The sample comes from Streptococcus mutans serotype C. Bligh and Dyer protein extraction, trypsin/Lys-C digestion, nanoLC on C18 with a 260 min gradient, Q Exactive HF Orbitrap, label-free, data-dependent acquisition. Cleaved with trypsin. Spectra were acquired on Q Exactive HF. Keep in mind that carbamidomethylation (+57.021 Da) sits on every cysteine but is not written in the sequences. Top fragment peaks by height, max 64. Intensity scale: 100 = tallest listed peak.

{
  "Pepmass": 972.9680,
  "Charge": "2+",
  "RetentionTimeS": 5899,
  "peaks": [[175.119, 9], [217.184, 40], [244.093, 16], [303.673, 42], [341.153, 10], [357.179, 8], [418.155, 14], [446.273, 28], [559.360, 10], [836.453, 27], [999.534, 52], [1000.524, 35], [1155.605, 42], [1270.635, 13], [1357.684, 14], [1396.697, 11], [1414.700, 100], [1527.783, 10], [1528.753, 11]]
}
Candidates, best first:
1) SSNELGSDGVYNYLSALR (99%)
Precursor error: -0.5 ppm
Matched intensity: 72%
Bonds covered: 10 of 17
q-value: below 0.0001
Protein match: asparaginase (aspG, Q8DSF7)
Species: Streptococcus mutans
Neutral mass: 1943.921 Da
Order not shown by the fragments: S1-E4, G9-V10, N12-Y13, S15-L17
Peak identities:
* 175.119 = y1+
* 446.273 = y4+
* 559.360 = y5+
* 836.453 = y7+
* 999.534 = y8+
* 1155.605 = y10+
* 1270.635 = y11+
* 1357.684 = y12+
* 1414.700 = y13+
* 1527.783 = y14+
* 418.155 = b4+
* 1396.697 = y13-H2O+
* 244.093 = internal NE
* 357.179 = internal NEL